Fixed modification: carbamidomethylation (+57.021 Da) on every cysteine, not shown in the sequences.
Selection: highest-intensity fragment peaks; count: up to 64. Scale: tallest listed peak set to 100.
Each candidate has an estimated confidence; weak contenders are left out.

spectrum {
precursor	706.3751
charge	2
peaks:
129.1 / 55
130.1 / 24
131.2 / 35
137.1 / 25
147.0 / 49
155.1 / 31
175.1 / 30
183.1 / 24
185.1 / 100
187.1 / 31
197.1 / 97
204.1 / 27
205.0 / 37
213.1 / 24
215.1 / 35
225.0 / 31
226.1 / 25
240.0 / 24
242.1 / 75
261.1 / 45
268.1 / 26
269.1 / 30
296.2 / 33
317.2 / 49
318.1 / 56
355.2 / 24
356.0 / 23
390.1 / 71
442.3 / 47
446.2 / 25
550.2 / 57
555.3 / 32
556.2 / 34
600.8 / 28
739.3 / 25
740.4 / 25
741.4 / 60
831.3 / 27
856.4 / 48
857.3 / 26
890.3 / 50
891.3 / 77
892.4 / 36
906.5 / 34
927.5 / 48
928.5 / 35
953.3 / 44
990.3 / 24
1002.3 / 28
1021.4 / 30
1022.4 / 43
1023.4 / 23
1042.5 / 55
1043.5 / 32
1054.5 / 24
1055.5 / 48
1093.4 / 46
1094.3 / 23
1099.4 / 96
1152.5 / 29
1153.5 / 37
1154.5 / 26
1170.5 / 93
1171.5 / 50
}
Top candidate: IQQDADSVITVGR[+10.0083]
Conf.: firm, 99%
Runners-up: none close
Modified residues: a heavy SILAC label on R13
Protein match: Golgi resident protein GCP60 (ACBD3, Q9H3P7)
Residues: 387-399
Protein's organism: Homo sapiens
Residues whose order the peaks leave open: I1-Q2, S7-V8, T10-G12
Fragment annotation: 185.1 (y1), 242.1 (y2 or b2), 442.3 (y4), 555.3 (y5), 556.2 (b5), 740.4 (b7-H2O), 741.4 (y7), 856.4 (y8), 927.5 (y9), 928.5 (y9 isotope), 1042.5 (y10), 1043.5 (y10 isotope), 1054.5 (b10-NH3), 1152.5 (b11-H2O or y11-H2O), 1170.5 (y11), 1171.5 (y11 isotope)

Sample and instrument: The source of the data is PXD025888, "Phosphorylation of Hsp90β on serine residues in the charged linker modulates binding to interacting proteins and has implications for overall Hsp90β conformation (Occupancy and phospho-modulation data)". organism=Homo sapiens. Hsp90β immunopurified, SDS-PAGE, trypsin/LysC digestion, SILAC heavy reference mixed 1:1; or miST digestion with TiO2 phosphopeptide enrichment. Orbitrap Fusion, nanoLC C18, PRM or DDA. MS instrument: Orbitrap Fusion. Fragments were measured at unit resolution, so match them within 0.5 m/z.